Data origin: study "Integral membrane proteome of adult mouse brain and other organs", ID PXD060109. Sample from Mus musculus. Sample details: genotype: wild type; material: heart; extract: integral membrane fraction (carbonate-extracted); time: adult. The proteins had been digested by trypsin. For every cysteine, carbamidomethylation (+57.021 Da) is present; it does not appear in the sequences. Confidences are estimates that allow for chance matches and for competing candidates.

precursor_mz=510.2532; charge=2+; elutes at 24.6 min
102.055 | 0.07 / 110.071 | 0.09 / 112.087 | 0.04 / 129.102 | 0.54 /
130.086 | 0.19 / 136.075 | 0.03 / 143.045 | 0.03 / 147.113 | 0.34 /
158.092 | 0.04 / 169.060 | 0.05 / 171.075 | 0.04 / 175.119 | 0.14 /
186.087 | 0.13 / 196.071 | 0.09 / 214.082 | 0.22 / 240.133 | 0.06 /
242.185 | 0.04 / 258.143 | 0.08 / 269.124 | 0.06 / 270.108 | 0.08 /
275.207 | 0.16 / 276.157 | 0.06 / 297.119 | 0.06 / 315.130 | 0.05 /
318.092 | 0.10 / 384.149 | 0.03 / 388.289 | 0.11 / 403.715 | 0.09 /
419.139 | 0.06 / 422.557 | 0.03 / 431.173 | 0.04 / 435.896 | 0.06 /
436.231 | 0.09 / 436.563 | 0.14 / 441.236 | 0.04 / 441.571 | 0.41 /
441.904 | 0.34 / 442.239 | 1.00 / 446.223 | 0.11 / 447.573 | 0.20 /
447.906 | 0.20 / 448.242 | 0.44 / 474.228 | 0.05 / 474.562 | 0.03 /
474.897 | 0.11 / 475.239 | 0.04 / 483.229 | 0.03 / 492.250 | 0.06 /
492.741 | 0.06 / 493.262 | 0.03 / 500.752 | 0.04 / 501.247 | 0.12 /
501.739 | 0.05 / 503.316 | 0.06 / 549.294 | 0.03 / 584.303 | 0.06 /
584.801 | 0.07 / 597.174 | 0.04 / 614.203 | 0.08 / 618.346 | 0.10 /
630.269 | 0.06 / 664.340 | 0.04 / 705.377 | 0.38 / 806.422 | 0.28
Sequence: [+27.9949]-NATSDDIKK
Conf.: 85%
Also possible: anything else, probability 15%
Mods: formylation on the N-terminus | Chemical formula: C41H70N12O18 | Precursor error: -1.2 ppm | Intensity explained: 41% | Protein: DnaJ homolog subfamily C member 5 (Dnajc5, P60904) | Residues: 25-33 | Protein's organism: Mus musculus | Order not shown by the fragments: none
Ions assigned:
* 129.102 = y1-H2O
* 130.086 = y1-NH3
* 143.045 = b1
* 147.113 = y1
* 186.087 = a2
* 196.071 = b2-H2O
* 214.082 = b2
* 275.207 = y2
* 297.119 = b3-H2O
* 315.130 = b3
* 318.092 = internal-SDD
* 384.149 = b4-H2O
* 388.289 = y3
* 403.715 = y7++
* 419.139 = internal-TSDD
* 501.247 = precursor-H2O++
* 501.739 = precursor-NH3++
* 503.316 = y4
* 614.203 = b6-H2O
* 618.346 = y5
* 705.377 = y6
* 806.422 = y7